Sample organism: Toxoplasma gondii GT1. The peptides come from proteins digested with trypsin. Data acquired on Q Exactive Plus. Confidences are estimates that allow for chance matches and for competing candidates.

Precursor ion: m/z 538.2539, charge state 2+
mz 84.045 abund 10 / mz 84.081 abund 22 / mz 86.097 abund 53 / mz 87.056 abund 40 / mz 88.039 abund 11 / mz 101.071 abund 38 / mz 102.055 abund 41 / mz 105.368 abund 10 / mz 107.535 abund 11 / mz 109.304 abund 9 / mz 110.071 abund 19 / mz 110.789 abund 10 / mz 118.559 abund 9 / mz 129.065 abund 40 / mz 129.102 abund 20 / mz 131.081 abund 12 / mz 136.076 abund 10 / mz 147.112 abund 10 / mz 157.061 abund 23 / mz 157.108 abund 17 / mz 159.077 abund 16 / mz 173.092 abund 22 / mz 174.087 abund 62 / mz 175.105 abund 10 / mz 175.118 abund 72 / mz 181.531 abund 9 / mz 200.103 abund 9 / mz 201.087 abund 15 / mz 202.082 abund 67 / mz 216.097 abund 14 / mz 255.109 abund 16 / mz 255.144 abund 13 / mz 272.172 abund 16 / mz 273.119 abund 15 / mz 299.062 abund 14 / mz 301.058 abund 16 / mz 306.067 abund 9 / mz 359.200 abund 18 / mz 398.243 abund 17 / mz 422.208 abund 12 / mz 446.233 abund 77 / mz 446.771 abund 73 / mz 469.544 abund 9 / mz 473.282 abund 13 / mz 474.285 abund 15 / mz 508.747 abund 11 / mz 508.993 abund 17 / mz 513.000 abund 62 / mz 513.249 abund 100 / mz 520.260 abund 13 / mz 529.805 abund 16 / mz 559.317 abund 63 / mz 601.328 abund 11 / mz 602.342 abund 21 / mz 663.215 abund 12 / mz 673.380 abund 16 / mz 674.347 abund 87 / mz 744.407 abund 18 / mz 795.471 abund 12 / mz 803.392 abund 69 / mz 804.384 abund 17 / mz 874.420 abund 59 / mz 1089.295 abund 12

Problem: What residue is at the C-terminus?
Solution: Arginine [R].

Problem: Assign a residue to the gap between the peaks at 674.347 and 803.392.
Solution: For a gap of 129.045, the match is glutamate (E), with residue mass 129.043.

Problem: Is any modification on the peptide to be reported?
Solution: None.

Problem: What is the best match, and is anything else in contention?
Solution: NSAEDLSSPR - 99%

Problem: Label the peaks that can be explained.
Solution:
* 84.045 = immonium E-18
* 86.097 = immonium L/I
* 87.056 = a_1
* 88.039 = immonium D
* 102.055 = immonium E
* 131.081 = int SA-28
* 157.108 = y_1-18
* 159.077 = int SA
* 173.092 = int AE-28
* 174.087 = a_2
* 175.118 = y_1
* 201.087 = int AE
* 202.082 = b_2
* 255.109 = b_3-18
* 255.144 = y_2-17
* 272.172 = y_2
* 273.119 = b_3
* 359.200 = y_3
* 446.233 = y_4
* 559.317 = y_5
* 674.347 = y_6
* 803.392 = y_7
* 874.420 = y_8

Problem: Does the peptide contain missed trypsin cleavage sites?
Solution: Missed sites: 0.